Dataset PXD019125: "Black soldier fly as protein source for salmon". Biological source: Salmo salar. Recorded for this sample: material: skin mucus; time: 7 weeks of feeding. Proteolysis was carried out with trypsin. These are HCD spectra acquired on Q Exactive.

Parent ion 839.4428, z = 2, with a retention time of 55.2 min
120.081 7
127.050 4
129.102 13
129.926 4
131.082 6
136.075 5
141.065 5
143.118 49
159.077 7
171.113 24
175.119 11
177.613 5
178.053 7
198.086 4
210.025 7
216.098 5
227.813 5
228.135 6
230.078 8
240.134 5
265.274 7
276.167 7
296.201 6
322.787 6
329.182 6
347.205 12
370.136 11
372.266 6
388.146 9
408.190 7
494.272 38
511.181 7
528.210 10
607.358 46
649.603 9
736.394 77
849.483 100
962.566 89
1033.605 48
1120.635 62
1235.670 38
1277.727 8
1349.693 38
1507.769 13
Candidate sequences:
1. GIGTNDSALIEIFATR [99%]
Modifications: none; Molecular formula: C73H120N20O25; Mass error: -1.4 ppm; Share of listed intensity explained: 80%; Organism: Salmo salar; Measured neutral mass: 1676.871 Da
Ion assignments:
mz,ion
120.081,imm F
131.082,internal GT-CO
141.065,internal GT-H2O
143.118,a2
159.077,internal GT
171.113,b2
175.119,y1
198.086,internal TN-H2O
216.098,internal TN
228.135,b3
230.078,internal ND
276.167,y2
329.182,b4
347.205,y3
388.146,internal GTND
494.272,y4
607.358,y5
736.394,y6
849.483,y7
962.566,y8
1033.605,y9
1120.635,y10
1235.670,y11
1507.769,y14